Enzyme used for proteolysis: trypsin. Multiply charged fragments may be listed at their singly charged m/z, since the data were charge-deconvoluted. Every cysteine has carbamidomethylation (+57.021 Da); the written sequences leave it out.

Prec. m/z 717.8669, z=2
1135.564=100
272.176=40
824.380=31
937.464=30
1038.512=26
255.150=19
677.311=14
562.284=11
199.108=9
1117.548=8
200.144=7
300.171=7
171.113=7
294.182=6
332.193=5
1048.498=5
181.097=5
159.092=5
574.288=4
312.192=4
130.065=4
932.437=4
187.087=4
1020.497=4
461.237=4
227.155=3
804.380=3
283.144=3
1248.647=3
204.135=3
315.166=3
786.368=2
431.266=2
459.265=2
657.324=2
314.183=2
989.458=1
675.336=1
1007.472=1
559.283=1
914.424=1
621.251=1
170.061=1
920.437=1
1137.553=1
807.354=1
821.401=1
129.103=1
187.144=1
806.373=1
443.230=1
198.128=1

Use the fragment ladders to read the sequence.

The precursor's neutral mass is 1433.719 Da, given m/z 717.8669 and charge 2+.

y series from the C-terminal end, starting value H2O + H+ (19.018):
y2 204.135: +185.117 = a gap that could be G + K
y3 332.193: +128.058 = Q
y4 461.237: +129.044 = E
y5 562.284: +101.047 = T
y6 677.311: +115.027 = D
y7 824.380: +147.069 = F
y8 937.464: +113.084 = L/I
y9 1038.512: +101.048 = T
y10 1135.564: +97.052 = P
y11 1248.647: +113.083 = L/I
Delta (MH+ - last y): 186.08 = W

Partial sequence: WLPTLFDTEQ<185.117>. Read L as L or I.

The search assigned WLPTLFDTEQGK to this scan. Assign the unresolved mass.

185.117 Da is GK, whose residues add up to 185.116.
The peptide's calculated mass is 1433.719 Da.

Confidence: 99%
Peaks accounted for:
204.135 → y2
332.193 → y3
461.237 → y4
562.284 → y5
677.311 → y6
824.380 → y7
937.464 → y8
1038.512 → y9
1135.564 → y10
1248.647 → y11
300.171 → b2
129.103 → y1-H2O
314.183 → y3-H2O
315.166 → y3-NH3
443.230 → y4-H2O
806.373 → y7-H2O
807.354 → y7-NH3
920.437 → y8-NH3
1020.497 → y9-H2O
1117.548 → y10-H2O
559.283 → y10-H2O²⁺
272.176 → a2
171.113 → int. PT-CO
181.097 → int. PT-H2O
199.108 → int. PT
294.182 → int. LPT-H2O
312.192 → int. LPT
574.288 → int. PTLFD
675.336 → int. PTLFDT
159.092 → W immonium